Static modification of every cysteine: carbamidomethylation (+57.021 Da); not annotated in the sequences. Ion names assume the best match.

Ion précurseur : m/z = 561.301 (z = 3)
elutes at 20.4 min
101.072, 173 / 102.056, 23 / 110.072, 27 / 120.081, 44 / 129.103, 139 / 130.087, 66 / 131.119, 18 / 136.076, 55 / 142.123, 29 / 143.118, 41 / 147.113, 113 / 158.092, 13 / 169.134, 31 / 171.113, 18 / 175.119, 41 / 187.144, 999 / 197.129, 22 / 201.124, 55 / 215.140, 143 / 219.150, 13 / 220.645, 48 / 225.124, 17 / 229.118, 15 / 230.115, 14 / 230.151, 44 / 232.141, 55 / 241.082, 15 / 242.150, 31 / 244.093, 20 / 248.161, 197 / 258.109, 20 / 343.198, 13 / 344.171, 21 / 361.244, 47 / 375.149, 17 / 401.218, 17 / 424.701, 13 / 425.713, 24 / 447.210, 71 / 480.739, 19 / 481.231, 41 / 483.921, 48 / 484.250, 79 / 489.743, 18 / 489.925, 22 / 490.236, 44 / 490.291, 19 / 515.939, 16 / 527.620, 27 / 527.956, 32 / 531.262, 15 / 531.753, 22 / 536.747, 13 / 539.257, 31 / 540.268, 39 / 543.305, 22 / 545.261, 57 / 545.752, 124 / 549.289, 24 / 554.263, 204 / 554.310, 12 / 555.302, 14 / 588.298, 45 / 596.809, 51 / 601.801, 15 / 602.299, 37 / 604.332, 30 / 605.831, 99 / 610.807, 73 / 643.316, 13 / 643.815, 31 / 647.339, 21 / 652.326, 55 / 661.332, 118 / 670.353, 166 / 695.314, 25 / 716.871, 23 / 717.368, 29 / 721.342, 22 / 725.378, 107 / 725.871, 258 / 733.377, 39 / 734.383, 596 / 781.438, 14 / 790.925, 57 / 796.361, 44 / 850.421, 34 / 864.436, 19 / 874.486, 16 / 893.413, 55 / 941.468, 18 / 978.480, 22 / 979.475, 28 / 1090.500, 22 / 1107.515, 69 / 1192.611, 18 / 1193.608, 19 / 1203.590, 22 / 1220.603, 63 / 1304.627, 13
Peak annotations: 147.113 = y(1)+ | 248.161 = y(2)+ | 361.244 = y(3)+ | 490.291 = y(4)+ | 604.332 = y(5)+ | 733.377 = y(6)+ | 941.468 = y(8)+ | 549.289 = y(9)++ | 605.831 = y(10)++ | 670.353 = y(11)++ | 734.383 = y(12)++ | 489.925 = y(12)+++ | 790.925 = y(13)++ | 527.620 = y(13)+++ | 215.140 = b(2)+ | 343.198 = b(3)+ | 1192.611 = b(10)+ | 596.809 = b(10)++ | 661.332 = b(11)++ | 129.103 = y(1)-H2O+ | 130.087 = y(1)-NH3+ | 230.151 = y(2)-H2O+ | 725.378 = y(12)-H2O++ | 725.871 = y(12)-NH3++ | 197.129 = b(2)-H2O+ | 588.298 = b(10)-NH3++ | 1304.627 = b(11)-NH3+ | 652.326 = b(11)-H2O++ | 187.144 = a(2)+ | 555.302 = precursor-H2O+++ | 230.115 = QE-CO internal | 242.150 = LQ internal | 244.093 = EN internal | 258.109 = QE internal | 101.072 = imm(Q) | 102.056 = imm(E) | 110.072 = imm(H) | 527.956 = y(13)+++ iso1 | 1193.608 = b(10)+ iso1
Sequences that fit:
1) TLQELRAHENEITK (99%)
PTMs: none
Calculated monoisotopic mass: 1680.8795 Da
Share of listed intensity explained: 64%
Backbone bonds with an ion: 12 of 13
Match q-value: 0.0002
Stretches of unproven order: A7-H8

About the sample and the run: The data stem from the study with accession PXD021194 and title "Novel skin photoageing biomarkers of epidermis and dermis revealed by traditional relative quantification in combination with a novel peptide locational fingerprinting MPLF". The sample is from Homo sapiens. The digestion used trypsin. Instrument = Q Exactive.